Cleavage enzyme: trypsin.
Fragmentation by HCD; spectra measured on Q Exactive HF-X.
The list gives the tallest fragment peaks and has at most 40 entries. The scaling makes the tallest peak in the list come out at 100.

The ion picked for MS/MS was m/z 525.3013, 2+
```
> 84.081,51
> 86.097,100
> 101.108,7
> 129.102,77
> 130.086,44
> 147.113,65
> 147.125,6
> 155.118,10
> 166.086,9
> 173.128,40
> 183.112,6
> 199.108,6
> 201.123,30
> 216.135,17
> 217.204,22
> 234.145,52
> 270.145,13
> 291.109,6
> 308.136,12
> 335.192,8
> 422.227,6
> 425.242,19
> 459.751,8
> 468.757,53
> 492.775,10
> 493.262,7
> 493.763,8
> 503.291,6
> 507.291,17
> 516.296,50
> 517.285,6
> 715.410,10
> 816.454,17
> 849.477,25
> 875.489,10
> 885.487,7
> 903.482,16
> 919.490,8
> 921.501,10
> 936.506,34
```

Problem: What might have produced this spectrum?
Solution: LSSLRASTSK - 99%

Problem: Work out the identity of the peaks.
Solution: 84.081: imm(K-NH3) | 86.097: imm(L/I) | 101.108: imm(K) | 129.102: y1-H2O | 130.086: y1-NH3 | 147.113: y1 | 173.128: a2 | 183.112: b2-H2O | 201.123: b2 | 216.135: y2-H2O | 234.145: y2 | 270.145: b3-H2O | 335.192: y3 | 422.227: y4 | 425.242: y8^2+ | 459.751: y9-H2O^2+ | 468.757: y9^2+ | 493.262: y5 | 516.296: parent-H2O^2+ | 715.410: b7 | 816.454: b8 | 849.477: y8 | 875.489: a9 | 885.487: b9-H2O | 903.482: b9 | 919.490: y9-NH3 | 936.506: y9

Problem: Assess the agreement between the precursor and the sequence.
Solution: theoretical_mz=525.3011; error=+0.4 ppm.

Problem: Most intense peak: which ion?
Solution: That peak, m/z 86.097, is imm(L/I): the immonium ion of leucine or isoleucine.

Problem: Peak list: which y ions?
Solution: y1, y2, y3, y4, y5, y8 and y9.

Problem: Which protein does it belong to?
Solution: Small ribosomal subunit protein eS6 (Rps6, P62754), residues 234 to 243.